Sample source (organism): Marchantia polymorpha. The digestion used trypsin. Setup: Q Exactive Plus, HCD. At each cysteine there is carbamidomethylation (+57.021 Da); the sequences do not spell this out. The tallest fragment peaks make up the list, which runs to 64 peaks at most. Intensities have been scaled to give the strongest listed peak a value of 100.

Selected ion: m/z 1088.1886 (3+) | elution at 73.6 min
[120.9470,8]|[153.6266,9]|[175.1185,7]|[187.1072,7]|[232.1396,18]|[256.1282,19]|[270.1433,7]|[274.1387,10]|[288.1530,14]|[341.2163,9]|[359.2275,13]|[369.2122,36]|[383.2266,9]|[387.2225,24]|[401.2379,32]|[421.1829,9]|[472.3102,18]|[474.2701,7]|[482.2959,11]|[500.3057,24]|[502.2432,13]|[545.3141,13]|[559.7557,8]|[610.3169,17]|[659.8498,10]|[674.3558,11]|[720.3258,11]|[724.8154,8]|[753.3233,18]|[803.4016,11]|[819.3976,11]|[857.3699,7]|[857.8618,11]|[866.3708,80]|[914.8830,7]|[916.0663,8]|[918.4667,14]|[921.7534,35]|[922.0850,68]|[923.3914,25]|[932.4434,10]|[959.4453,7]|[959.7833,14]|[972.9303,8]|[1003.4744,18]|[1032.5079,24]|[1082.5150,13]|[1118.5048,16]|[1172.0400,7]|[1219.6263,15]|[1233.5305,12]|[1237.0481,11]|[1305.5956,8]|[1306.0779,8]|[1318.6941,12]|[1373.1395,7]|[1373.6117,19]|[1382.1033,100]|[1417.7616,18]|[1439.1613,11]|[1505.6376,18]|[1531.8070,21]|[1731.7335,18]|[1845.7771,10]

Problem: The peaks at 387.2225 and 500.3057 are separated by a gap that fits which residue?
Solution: For a gap of 113.0832, the match is leucine or isoleucine (L/I), with residue mass 113.0841.

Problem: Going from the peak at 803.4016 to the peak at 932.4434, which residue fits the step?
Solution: The gap is 129.0418, which matches glutamate (E), residue mass 129.0426.

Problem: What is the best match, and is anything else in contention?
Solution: VSSLLPGHEGLEVVNPEGSQDDAEEEANKGR (99%)

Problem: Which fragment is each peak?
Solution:
866.3708: y16^2+
369.2122: b4-H2O
401.2379: internal SSLL
923.3914: y17^2+
387.2225: b4
500.3057: b5
1531.8070: b15
256.1282: b3-H2O
1373.6117: y26-NH3^2+
472.3102: a5
1505.6376: y14
753.3233: y14^2+
1731.7335: y16
1417.7616: b14
232.1396: y2
1003.4744: y9
610.3169: b12^2+
1118.5048: y10
1219.6263: b12
288.1530: internal SSL
359.2275: a4
545.3141: y5
502.2432: y9^2+
1082.5150: precursor-NH3^3+
1233.5305: y11
1318.6941: b13
803.4016: y7
674.3558: y6
857.8618: y16-NH3^2+
482.2959: b5-H2O
274.1387: b3
1845.7771: y17
659.8498: b13^2+
932.4434: y8
421.1829: internal PGHE
972.9303: y18^2+
559.7557: y10^2+
724.8154: y13^2+
914.8830: y17-NH3^2+
270.1433: internal SSL-H2O
1172.0400: y22^2+
175.1185: y1
857.3699: y16-H2O^2+
187.1072: b2

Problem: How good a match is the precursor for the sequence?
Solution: By calculation the m/z is 1088.1868, which means an error of +1.7 ppm.

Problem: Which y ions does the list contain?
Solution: y1, y2, y5, y6, y7, y8, y9, y10, y11, y13, y14, y16, y17, y18 and y22.

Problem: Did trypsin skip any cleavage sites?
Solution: Yes: after K29 (1 in all).